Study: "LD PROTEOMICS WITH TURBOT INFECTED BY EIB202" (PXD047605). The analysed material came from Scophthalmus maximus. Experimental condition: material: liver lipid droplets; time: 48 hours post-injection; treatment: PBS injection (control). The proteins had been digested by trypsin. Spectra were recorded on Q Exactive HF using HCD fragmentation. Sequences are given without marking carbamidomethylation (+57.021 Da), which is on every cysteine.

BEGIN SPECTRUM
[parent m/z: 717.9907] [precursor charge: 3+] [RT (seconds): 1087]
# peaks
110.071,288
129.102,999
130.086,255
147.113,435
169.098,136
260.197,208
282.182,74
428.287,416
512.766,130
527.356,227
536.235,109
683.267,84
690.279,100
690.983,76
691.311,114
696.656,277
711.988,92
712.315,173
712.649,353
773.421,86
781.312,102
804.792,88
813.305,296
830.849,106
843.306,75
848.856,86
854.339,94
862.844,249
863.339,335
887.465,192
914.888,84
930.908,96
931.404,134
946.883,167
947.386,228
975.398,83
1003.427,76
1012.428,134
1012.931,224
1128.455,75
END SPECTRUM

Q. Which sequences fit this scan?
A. KYEDM[Oxidation]CPSTHNMDVPAIK, probability 0.99

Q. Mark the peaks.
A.
y_1	147.113
y_2	260.197
y_4	428.287
y_5	527.356
y_7	773.421
y_8	887.465
y_9^2	512.766
y_16^2	930.908
y_17^2	1012.428
b_4	536.235
b_5	683.267
b_6	843.306
b_11^2	690.279
b_13^2	813.305
b_14^2	862.844
b_16^2	946.883
b_17^2	1003.427
y_1-H2O	129.102
y_1-NH3	130.086
b_13-NH3^2	804.792
p-CH4SO^3	696.656
p-H2O^3	711.988
p-NH3^3	712.315
internal-PA	169.098
internal-PAI	282.182
immonium H	110.071
p-NH3^3 isotope	712.649
b_14^2 isotope	863.339
y_16^2 isotope	931.404
b_16^2 isotope	947.386
y_17^2 isotope	1012.931

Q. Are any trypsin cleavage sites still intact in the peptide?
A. 1: after K1.

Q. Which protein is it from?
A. Translation initiation factor 5A C-terminal domain-containing protein (F2P81_019665, A0A6A4S8N5), residues 124 to 141; it is shared, with other genes numbering 1.

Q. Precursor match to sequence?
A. Expected m/z 717.9884; deviation +3.1 ppm.

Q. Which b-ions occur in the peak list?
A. b4, b5, b6, b11, b13, b14, b16 and b17.